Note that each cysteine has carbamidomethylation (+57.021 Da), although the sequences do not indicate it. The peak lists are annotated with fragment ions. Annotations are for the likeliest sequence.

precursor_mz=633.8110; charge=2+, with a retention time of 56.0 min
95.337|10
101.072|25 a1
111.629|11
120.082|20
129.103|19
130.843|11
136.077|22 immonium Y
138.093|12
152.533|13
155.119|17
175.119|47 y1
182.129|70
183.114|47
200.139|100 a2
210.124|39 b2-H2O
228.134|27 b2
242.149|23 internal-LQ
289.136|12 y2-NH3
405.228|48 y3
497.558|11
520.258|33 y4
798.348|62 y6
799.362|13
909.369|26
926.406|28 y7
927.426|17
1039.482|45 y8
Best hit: QVLQYDDVMR [0.99]
Formula: C54H87N15O18S | Explained intensity: 63% | Bonds covered: 6 of 9 | Protein match: Protein translocase subunit SecA 1 (secA1, Q97PD6) | Residues: 595-604 | Precursor neutral mass: 1265.607 Da

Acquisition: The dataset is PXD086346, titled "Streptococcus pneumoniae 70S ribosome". Sample organism: Streptococcus pneumoniae TIGR4. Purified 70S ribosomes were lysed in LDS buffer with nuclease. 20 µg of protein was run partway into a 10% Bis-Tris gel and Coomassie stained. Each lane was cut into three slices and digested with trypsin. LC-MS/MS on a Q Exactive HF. The sample: strain: TIGR4; material: purified 70S ribosome; extract: in-gel trypsin digest, three gel slices. Proteins were digested with trypsin. Instrument = Q Exactive HF.